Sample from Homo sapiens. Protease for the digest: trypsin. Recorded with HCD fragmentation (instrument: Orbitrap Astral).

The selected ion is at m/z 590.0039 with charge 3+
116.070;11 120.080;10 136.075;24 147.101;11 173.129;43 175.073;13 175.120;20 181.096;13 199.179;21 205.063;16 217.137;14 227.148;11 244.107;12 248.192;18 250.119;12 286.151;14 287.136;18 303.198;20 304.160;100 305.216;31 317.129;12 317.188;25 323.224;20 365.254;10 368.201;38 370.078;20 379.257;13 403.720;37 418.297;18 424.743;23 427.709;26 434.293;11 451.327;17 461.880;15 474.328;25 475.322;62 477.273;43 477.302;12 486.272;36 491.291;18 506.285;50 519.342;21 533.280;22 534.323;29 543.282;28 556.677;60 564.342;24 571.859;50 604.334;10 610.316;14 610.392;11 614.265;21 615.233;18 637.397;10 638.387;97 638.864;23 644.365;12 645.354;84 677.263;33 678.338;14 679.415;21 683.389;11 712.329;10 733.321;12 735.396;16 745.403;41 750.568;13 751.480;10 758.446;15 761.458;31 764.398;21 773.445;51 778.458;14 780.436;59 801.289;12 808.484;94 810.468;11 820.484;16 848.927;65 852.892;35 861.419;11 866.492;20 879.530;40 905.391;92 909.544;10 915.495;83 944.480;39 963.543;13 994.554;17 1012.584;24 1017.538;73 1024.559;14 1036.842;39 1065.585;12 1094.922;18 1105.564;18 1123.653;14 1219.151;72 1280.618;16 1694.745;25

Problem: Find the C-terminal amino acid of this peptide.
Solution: Arginine, i.e. R.

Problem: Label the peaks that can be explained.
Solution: 175.120 = y1 | 304.160 = y2 | 645.354 = y5 | 758.446 = y6 | 1017.538 = y9 | 418.297 = b1 | 475.322 = b2 | 638.387 = b3 | 751.480 = b4 | 808.484 = b5 | 879.530 = b6 | 1123.653 = b8 | 286.151 = y2-H2O | 287.136 = y2-NH3 | 610.392 = a3 | 136.075 = immonium Y | 305.216 = whole tag

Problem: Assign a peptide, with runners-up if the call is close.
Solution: [+304.2071]-IGYLGAMLLLDER (99%)

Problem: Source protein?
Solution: AP-1 complex subunit gamma-1 (AP1G1, O43747), residues 84 to 96.

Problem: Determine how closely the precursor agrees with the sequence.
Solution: The calculated m/z comes out at 590.0048, for an error of -1.5 ppm.

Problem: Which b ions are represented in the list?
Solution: b1, b2, b3, b4, b5, b6 and b8.

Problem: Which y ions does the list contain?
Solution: y1, y2, y5, y6 and y9.